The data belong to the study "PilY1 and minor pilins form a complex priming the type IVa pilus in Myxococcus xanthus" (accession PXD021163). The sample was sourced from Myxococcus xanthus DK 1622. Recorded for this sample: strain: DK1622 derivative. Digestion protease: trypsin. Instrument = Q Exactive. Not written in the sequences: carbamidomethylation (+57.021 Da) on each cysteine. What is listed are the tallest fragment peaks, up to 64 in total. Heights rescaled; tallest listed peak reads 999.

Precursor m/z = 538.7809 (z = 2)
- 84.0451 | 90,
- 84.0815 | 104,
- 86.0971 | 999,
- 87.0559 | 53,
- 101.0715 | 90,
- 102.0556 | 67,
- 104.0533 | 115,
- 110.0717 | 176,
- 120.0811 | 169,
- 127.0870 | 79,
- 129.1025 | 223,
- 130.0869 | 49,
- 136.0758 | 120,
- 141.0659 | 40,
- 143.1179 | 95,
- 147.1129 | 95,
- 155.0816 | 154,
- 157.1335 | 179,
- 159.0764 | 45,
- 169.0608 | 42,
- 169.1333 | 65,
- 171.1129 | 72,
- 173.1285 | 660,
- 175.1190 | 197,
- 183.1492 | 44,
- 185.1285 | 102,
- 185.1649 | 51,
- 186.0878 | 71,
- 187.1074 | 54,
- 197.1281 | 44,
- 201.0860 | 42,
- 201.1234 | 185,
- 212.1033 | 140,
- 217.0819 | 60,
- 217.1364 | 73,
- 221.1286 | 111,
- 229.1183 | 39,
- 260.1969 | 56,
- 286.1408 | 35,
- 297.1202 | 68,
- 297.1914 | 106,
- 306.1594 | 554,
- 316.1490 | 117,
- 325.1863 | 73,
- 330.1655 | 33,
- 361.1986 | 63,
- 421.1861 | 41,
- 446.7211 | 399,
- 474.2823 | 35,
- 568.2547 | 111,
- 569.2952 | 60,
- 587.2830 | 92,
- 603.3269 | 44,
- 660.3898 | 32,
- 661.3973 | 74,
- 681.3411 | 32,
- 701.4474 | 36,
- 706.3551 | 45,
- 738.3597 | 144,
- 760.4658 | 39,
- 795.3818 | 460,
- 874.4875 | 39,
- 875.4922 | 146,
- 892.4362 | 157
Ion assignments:
- 175.1190: y1
- 306.1594: y2
- 421.1861: y3
- 568.2547: y4
- 681.3411: y5
- 738.3597: y6
- 795.3818: y7
- 892.4362: y8
- 446.7211: y8++
- 185.1285: b2
- 157.1335: a2
- 127.0870: internal PG-CO
- 143.1179: internal GL-CO
- 155.0816: internal PG
- 171.1129: internal GL
- 212.1033: internal PGG
- 325.1863: internal PGGL
- 587.2830: internal PGGLFD
- 86.0971: imm(L/I)
- 104.0533: imm(M)
- 120.0811: imm(F)
Top candidate: LAPGGLFDMR
Posterior probability: 0.99
Modified residues: none
Calculated monoisotopic mass: 1075.5485 Da
Mass error: -1.1 ppm
Intensity explained: 54%
Source protein: tRNA (guanine-N(7)-)-methyltransferase (trmB, Q1D096)
Protein's organism: Myxococcus xanthus